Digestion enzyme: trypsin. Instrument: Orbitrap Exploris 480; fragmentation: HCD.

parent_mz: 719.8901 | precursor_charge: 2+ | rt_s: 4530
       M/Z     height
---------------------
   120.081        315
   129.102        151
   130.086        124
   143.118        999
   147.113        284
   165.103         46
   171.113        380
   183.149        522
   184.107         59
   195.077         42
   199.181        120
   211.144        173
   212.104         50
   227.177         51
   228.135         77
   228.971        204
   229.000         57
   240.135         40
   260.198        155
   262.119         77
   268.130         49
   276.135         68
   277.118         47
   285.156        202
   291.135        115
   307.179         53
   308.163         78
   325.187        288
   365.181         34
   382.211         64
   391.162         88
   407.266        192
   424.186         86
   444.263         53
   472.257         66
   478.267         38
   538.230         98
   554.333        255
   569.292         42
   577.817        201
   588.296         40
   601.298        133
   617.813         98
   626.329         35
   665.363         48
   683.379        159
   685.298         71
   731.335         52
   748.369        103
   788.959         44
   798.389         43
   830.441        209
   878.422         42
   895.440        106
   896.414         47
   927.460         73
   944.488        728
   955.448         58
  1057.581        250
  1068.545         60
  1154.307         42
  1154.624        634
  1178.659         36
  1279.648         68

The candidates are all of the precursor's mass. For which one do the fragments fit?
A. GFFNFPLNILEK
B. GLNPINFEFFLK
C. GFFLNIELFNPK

B, GLNPINFEFFLK.

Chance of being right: 99%
Explained peaks:
- 120.081: imm F
- 129.102: y_1-H2O
- 130.086: y_1-NH3
- 143.118: a_2
- 147.113: y_1
- 171.113: b_2
- 183.149: internal PI-CO
- 184.107: internal NP-CO
- 211.144: internal PI
- 212.104: internal NP
- 228.135: internal LN
- 260.198: y_2
- 262.119: internal NF
- 268.130: b_3-NH3
- 277.118: internal FE
- 285.156: b_3
- 325.187: internal LNP
- 365.181: b_4-NH3
- 382.211: b_4
- 391.162: internal NFE
- 407.266: y_3
- 424.186: internal FEF
- 472.257: internal PINF
- 478.267: b_5-NH3
- 538.230: internal NFEF
- 554.333: y_4
- 577.817: y_9^2+
- 601.298: internal PINFE
- 626.329: y_10-NH3^2+
- 665.363: y_5-H2O
- 683.379: y_5
- 748.369: internal PINFEF
- 830.441: y_6
- 927.460: y_7-NH3
- 944.488: y_7
- 1057.581: y_8
- 1154.624: y_9